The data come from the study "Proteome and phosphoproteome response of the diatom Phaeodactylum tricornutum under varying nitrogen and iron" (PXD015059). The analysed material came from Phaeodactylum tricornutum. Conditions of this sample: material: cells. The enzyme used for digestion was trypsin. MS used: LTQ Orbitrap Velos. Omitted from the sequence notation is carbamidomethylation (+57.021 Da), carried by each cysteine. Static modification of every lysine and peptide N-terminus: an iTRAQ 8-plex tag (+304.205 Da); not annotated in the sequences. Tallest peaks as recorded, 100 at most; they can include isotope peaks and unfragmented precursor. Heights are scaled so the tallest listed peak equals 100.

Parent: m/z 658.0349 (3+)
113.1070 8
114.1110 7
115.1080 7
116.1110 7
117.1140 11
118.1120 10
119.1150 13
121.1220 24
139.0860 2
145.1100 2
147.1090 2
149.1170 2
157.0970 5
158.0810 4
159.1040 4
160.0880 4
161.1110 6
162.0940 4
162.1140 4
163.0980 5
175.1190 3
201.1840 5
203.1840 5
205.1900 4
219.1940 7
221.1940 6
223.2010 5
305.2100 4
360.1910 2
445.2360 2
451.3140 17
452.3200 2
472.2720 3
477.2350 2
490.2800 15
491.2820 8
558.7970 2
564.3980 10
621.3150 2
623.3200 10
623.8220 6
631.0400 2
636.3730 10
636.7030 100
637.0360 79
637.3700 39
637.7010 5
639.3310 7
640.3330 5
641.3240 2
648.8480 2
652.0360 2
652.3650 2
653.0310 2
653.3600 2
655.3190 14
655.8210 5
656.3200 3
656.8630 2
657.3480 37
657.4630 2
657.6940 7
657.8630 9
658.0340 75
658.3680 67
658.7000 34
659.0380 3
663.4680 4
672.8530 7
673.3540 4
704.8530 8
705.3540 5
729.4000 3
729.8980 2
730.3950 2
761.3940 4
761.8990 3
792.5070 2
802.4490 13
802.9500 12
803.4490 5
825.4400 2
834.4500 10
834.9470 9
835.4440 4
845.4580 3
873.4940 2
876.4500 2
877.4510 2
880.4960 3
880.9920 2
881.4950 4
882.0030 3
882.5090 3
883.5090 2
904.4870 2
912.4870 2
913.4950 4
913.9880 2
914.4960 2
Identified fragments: 636.70: precursor-CH4SO+++ | 637.04: precursor-CH4SO+++ 13C | 658.03: precursor+++ | 658.37: precursor+++ 13C | 637.37: precursor-CH4SO+++ 13C2 | 658.70: precursor+++ 13C2 | 121.12: reporter ion | 451.31: y1 | 655.32: b9++ | 119.12: reporter ion | 117.11: reporter ion | 118.11: reporter ion | 564.40: y2 | 704.85: b10++ | 113.11: reporter ion | 114.11: reporter ion | 115.11: reporter ion | 116.11: reporter ion | 705.35: b10++ 13C | 655.82: b9++ 13C | 637.70: precursor-CH4SO+++ 13C3 | 663.47: y3 | 761.39: b11++ | 305.21: intact tag | 761.90: b11++ 13C | 656.32: b9++ 13C2 | 659.04: precursor+++ 13C3 | 452.32: y1 13C | 652.37: precursor-H2O+++ 13C | 652.04: precursor-H2O+++ | 792.51: y4 | 477.24: b5++
Possible identities:
  SM[Oxidation]REEGGLEVIK	90%
Mass error: -4.6 ppm
Backbone bonds with an ion: 5 of 11
From protein: Glutamine synthetase (PTTT1_LOCUS15412, A0A8J9X178)
Protein positions: 217-228
Taxon: Phaeodactylum tricornutum
Neutral mass: 1971.083 Da